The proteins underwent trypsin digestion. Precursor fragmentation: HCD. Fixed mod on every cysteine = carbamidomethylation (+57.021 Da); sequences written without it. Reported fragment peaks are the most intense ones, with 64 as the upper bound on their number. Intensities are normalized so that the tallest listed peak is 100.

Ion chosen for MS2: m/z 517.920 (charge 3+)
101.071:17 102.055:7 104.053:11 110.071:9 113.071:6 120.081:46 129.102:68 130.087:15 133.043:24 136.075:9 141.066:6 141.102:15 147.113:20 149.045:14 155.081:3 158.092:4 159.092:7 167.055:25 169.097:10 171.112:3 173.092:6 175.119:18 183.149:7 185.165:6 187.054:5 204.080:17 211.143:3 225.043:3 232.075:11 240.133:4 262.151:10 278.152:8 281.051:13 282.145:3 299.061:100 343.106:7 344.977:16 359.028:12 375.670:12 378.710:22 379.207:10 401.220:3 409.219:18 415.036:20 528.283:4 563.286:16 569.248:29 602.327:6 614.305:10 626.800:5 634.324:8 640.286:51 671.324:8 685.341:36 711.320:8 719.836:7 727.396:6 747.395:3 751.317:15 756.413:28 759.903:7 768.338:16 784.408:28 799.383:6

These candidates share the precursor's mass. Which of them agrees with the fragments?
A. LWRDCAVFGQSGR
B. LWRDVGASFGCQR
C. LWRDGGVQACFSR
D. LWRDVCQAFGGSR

Choose C, LWRDGGVQACFSR. Matched b and y fragment ions: 3 for A, 4 for B, 10 for C and 4 for D.

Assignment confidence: secure
Assignments:
640.286  y5
120.081  immonium F
685.341  b6
569.248  y4
784.408  b7
756.413  a7
133.043  immonium C(cam)
409.219  y3
175.119  y1
101.071  immonium Q
768.338  y6
751.317  y6-17
375.670  y6-18^2
262.151  y2
711.320  y12-17^2
719.836  y12^2
159.092  immonium W
626.800  y11^2
158.092  y1-17